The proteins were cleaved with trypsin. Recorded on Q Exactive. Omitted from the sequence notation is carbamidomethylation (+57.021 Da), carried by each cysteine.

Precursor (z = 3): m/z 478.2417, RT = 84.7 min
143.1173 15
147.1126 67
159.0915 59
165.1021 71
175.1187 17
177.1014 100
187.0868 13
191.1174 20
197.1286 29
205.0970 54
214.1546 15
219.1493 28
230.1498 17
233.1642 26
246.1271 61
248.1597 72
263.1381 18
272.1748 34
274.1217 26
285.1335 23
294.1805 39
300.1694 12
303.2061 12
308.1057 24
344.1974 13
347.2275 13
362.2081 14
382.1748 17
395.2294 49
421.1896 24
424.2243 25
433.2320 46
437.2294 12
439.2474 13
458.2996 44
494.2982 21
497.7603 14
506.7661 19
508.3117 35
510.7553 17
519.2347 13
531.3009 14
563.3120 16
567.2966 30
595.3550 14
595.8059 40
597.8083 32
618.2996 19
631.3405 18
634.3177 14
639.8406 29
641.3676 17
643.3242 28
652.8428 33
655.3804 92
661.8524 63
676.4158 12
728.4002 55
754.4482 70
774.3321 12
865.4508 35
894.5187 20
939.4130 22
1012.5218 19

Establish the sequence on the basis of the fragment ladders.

Precursor neutral mass is 1431.703 Da (m/z 478.2417, charge state 3+).

From the C-terminus, the y series, with water plus one proton (19.018) as its origin:
y1 147.1126: +128.0948 = K
y2 248.1597: +101.0471 = T
y3 347.2275: +99.0678 = V
y4 494.2982: +147.0707 = F
y5 641.3676: +147.0694 = F
y6 728.4002: +87.0326 = S
y7 865.4508: +137.0506 = H
y8 1012.5218: +147.0710 = F
Last y ion to whole peptide (MH+): 420.19 = a gap that this step does not resolve

From a start of one proton (1.007), the b ions read from the N-terminal end:
b2 308.1057: +307.0984 = a gap (could be C(+57.02) + F, in either order)
b3 421.1896: +113.0839 = L/I
b? 939.4130: +518.2234 = a gap that this step does not resolve

These steps get as far as [gap 307.0984]LFHSFFVTK, leaving the gaps open. L = Leu or Ile.

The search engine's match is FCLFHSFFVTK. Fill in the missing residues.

FC(+57.02) accounts for the 307.0984 gap (calc. 307.099).
Calculated mass 1431.701 Da; observed 1431.703 Da.

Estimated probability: 0.99
Annotation: 147.1126 -> y1+ | 230.1498 -> y2-H2O+ | 248.1597 -> y2+ | 308.1057 -> b2+ | 347.2275 -> y3+ | 382.1748 -> int. SFF | 421.1896 -> b3+ | 424.2243 -> y7-H2O++ | 433.2320 -> y7++ | 494.2982 -> y4+ | 497.7603 -> y8-H2O++ | 506.7661 -> y8++ | 519.2347 -> int. FHSF | 563.3120 -> y9++ | 634.3177 -> y10-H2O++ | 641.3676 -> y5+ | 643.3242 -> y10++ | 728.4002 -> y6+ | 774.3321 -> b6-H2O+ | 865.4508 -> y7+ | 939.4130 -> b7+ | 1012.5218 -> y8+